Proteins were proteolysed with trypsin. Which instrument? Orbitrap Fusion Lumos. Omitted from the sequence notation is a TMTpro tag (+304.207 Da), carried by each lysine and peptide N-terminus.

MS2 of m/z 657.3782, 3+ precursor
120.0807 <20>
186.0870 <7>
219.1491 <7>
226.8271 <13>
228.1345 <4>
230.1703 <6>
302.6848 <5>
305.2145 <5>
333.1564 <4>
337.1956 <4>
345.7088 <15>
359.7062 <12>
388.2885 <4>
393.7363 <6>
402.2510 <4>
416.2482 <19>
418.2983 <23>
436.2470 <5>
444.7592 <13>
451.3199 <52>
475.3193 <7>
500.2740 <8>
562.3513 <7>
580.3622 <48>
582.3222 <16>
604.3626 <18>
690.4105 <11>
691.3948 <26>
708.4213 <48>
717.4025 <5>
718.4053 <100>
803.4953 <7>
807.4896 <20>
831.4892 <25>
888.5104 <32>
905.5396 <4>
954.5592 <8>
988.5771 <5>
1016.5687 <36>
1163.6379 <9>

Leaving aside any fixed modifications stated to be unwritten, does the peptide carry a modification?
No, there is none to report.

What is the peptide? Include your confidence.
* IGENLGQFVQEK - 0.99

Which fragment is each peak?
y1	451.32
y2	580.36
y3	708.42
y4	807.49
y5	954.56
b1	418.30
b2	475.32
b3	604.36
b4	718.41
b5	831.49
b6	888.51
b7	1016.57
b8	1163.64
y2-H2O	562.35
y3-H2O	690.41
y3-NH3	691.39
y3-H2O++	345.71
a5	803.50
a7	988.58
GQ internal	186.09
NL internal	228.13
GQF internal	333.16
imm. F	120.08
whole tag	305.21